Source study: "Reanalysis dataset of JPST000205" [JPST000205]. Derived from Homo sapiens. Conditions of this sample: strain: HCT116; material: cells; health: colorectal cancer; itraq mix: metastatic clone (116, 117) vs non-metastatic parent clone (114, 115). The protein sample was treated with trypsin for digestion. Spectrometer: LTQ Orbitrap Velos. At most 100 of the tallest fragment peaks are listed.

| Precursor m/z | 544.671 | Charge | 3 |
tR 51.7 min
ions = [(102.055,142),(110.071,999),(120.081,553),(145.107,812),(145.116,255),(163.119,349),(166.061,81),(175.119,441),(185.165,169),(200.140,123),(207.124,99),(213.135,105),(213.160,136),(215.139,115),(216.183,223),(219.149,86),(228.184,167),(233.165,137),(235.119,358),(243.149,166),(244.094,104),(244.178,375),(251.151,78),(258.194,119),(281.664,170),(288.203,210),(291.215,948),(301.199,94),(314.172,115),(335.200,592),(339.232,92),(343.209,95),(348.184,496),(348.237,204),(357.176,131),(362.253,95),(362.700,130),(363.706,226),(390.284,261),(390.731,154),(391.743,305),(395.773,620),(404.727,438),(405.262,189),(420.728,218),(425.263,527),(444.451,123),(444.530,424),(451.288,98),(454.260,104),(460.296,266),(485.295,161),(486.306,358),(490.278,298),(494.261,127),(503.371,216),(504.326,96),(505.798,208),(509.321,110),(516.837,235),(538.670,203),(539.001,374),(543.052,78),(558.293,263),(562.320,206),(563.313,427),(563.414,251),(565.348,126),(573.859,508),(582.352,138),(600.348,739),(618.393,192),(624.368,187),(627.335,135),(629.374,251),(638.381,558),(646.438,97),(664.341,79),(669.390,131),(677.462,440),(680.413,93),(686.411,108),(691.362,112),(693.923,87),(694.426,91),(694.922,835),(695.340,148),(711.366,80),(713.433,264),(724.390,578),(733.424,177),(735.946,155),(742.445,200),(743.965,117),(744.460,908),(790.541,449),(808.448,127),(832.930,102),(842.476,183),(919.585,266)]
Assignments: 291.215 is y1 +K[+144.1021] | 563.414 is y2 +K[+144.1021] | 677.462 is y3 +N | 339.232 is y3++ | 790.541 is y4 +L | 395.773 is y4++ | 919.585 is y5 +E | 460.296 is y5++ | 516.837 is y6++ +I | 573.859 is y7++ +N | 638.381 is y8++ +E | 694.922 is y9++ +L | 244.178 is b1 +[+144.1021]-V | 486.306 is b3 +LE | 600.348 is b4 +N | 713.433 is b5 +I | 842.476 is b6 +E | 451.288 is y5-H2O++ | 565.348 is y7-NH3++ | 629.374 is y8-H2O++ | 686.411 is y9-NH3++ | 216.183 is a1 | 538.670 is parent-H2O+++ | 539.001 is parent-NH3+++ | 357.176 is int(LEN) | 102.055 is imm. E
Candidate: [+144.1021]-VLENIELNK[+144.1021]K[+144.1021]
Match probability: 99%
Formula: C65[13C]9H130N17[15N]3O20; Calculated mass: 1630.9983 Da; Explained intensity: 35%; Cleavages seen: 9 of 9; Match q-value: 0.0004; Source protein: Eukaryotic translation initiation factor 3 subunit L (EIF3L, Q9Y262); Protein positions: 293-302; Observed mass: 1630.991 Da
Likely also present: [+144.1021]-HK[+144.1021]DIIDDLVK[+144.1021]/3 at m/z 543.33, with 390.284 is y2 | 503.371 is y3 | 618.393 is y4 | 669.390 is b3 | 733.424 is y5